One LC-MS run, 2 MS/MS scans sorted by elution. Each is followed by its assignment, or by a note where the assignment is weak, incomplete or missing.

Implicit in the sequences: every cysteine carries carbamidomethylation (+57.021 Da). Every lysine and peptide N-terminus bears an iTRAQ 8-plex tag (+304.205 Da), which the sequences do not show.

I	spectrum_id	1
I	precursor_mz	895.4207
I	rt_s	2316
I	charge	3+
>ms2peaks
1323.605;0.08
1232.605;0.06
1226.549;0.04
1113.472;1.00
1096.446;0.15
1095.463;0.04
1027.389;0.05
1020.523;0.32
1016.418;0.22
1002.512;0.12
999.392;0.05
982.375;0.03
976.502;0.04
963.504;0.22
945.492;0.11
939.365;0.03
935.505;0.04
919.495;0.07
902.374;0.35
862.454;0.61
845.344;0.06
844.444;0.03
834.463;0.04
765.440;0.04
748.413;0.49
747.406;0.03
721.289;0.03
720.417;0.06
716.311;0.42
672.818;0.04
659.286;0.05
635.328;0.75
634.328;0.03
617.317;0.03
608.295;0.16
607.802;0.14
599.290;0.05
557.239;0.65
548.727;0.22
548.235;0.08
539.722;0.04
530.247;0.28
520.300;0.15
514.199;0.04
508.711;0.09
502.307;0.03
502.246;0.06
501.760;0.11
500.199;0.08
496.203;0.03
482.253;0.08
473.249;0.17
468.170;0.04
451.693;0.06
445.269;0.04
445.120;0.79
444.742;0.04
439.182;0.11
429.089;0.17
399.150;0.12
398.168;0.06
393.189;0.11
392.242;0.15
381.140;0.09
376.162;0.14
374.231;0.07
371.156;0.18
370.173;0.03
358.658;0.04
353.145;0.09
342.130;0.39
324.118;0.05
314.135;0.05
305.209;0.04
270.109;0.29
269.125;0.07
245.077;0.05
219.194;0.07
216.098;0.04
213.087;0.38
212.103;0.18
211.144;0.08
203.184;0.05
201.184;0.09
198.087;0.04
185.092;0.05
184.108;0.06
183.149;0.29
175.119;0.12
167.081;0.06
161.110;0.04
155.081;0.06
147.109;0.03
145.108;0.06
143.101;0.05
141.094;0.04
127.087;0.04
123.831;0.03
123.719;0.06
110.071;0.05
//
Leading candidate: SQDLNTGPDEPLPNGEGEHW[Dioxidation]R
Confidence: highly likely, 90%
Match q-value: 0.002; From protein: Reticulon-2 (Rtn2, Q6WN19); Position in protein: 222-242
Marked peaks: y(9) (1113.472); b(3) (635.328); y(9) 2+ (557.239); b(5) (862.454); b(4) (748.413); y(5) (716.311); int(PDE) (342.130); int(PD) (213.087); y(7) (902.374); b(7) (1020.523); int(PL-CO) (183.149); int(GPD) (270.109); y(3) (530.247); b(6) (963.504); y(8) (1016.418); y(9)-NH3 2+ (548.727); int(TGPD) (371.156); int(PN) (212.103); int(PLPNGE) (608.295); y(9)-NH3 (1096.446); b(1) (392.242); b(2) (520.300); y(2)-NH3 (376.162); int(GPDE) (399.150); b(7)-H2O (1002.512); y(1) (175.119); b(6)-H2O (945.492); y(2) (393.189); int(PDEP) (439.182); y(8) 2+ (508.711); y(11) (1323.605); y(8)-NH3 2+ (500.199); y(9)-H2O 2+ (548.235); int(PL) (211.144); int(PNG) (269.125); y(6) (845.344); int(PNGE) (398.168); a(4) (720.417); b(9) (1232.605); int(GP) (155.081); y(7) 2+ (451.693); int(PN-CO) (184.108); y(4) (659.286); int(DE) (245.077); imm. H (110.071); y(8)-NH3 (999.392); int(PD-CO) (185.092); int(PDE-H2O) (324.118); intact tag (305.209); int(GP-CO) (127.087); y(10) (1226.549); a(5) (834.463); a(6) (935.505); int(NT) (216.098); int(NT-H2O) (198.087); y(5) 2+ (358.658); y(9)-H2O (1095.463); b(3)-H2O (617.317); b(5)-H2O (844.444); int(NTGP) (370.173)

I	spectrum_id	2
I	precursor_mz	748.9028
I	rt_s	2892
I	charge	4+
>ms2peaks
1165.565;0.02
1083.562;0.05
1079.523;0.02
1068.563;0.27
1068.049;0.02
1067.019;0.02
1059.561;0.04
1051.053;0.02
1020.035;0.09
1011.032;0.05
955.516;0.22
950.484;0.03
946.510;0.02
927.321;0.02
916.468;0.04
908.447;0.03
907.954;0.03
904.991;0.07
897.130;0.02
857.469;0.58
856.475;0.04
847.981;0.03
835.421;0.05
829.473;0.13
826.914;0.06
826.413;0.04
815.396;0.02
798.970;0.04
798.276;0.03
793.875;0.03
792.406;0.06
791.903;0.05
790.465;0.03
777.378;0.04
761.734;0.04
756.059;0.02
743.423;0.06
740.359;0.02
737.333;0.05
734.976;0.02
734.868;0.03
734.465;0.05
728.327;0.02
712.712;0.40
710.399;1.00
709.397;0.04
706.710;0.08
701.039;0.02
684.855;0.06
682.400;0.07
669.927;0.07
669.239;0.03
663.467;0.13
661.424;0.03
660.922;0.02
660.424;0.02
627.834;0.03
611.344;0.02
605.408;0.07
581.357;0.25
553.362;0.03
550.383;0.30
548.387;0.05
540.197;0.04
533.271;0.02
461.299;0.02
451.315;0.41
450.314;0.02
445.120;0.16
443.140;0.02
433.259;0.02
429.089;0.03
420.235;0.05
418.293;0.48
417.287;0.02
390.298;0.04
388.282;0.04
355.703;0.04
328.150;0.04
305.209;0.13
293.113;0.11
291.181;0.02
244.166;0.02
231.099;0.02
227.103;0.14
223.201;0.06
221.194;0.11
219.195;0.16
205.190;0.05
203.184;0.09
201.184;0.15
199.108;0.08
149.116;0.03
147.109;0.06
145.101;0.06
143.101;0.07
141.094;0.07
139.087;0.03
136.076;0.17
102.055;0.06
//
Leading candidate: IYEFPETD[Dehydrated]DEEENKLVK
Confidence: about even, 50%
Could also be: IYEFPETDD[Dehydrated]EEENKLVK [less likely, 20%]; IYEFPET[Dehydrated]DDEEENKLVK [less likely, 15%]
The peaks do not settle the modification site.
Marked peaks, assuming the first: b(3) (710.399); b(4) (857.469); b(1) (418.293); y(1) (451.315); y(13) 3+ (712.712); y(2) (550.383); y(13) 2+ (1068.563); b(2) (581.357); y(11) 2+ (955.516); imm. Y (136.076); int(PE) (227.103); intact tag (305.209); a(4) (829.473); y(3) (663.467); int(YE) (293.113); y(12) 2+ (1020.035); int(PE-CO) (199.108); y(10) 2+ (904.991); y(5) 2+ (605.408); y(6) 2+ (669.927); a(3) (682.400); imm. E (102.055); b(6) (1083.562); y(4) 2+ (548.387); y(12)-H2O 2+ (1011.032); y(14) 3+ (761.734); int(PETD[Dehydrated]D) (540.197); y(13)-H2O 2+ (1059.561); a(1) (390.298); int(PET) (328.150); y(8) 2+ (798.970); y(9) 2+ (856.475); y(8)-NH3 2+ (790.465); y(6)-H2O 2+ M+1 (661.424); int(PETD[Dehydrated]DE) (669.239); a(2) (553.362); y(6)-H2O 2+ (660.922); y(11)-H2O 2+ (946.510); b(14) 2+ (1165.565); int(ETD[Dehydrated]D) (443.140); int(NKL) (660.424); int(ET) (231.099)

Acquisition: Species: Rattus rattus. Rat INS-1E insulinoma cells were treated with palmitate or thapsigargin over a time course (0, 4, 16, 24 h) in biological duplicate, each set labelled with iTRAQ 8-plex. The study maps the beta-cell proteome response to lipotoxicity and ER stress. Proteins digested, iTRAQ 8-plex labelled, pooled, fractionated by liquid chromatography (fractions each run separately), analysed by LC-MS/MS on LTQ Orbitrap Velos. Sample conditions: material: INS-1E insulinoma cells; strain: INS-1E. Proteolysis was carried out with trypsin. Recorded with HCD fragmentation (instrument: LTQ Orbitrap Velos).